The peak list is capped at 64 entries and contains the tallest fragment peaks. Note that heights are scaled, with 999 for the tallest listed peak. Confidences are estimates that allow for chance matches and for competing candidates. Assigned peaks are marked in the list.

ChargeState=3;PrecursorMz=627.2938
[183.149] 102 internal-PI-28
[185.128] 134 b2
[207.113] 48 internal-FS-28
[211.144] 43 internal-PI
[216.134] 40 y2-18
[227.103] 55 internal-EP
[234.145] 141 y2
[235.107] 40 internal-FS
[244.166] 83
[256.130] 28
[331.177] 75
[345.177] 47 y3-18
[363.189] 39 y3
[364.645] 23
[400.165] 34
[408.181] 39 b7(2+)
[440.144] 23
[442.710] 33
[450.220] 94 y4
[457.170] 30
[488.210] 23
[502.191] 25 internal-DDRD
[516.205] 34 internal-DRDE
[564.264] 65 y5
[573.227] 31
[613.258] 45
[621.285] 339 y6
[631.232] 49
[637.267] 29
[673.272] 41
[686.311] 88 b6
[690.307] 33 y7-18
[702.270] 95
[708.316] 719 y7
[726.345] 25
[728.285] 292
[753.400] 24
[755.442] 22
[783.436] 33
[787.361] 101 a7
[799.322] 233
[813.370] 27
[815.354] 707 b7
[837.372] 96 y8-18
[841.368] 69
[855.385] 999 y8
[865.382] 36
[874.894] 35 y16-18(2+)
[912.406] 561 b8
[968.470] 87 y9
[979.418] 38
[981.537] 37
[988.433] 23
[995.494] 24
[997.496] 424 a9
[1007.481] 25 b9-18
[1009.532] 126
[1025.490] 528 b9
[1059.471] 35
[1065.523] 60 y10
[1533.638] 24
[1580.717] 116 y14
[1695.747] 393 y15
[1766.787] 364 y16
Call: IADDRDEPIFSGNSESK
Conf.: 99%
Also possible: none close
Modifications: none | Matched intensity: 79% | Cleavages seen: 13 of 16 | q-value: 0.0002 | Protein match: ATP-dependent clpX-like chaperone, mitochondrial (MCX1, P38323) | Protein positions: 92-108

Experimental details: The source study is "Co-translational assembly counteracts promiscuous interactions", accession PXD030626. The biological source of the sample is Saccharomyces cerevisiae. The enzyme used for digestion was trypsin. Source instrument: Orbitrap Fusion Lumos. Fragment m/z values are singly charged equivalents where a charge could be assigned, and as recorded otherwise.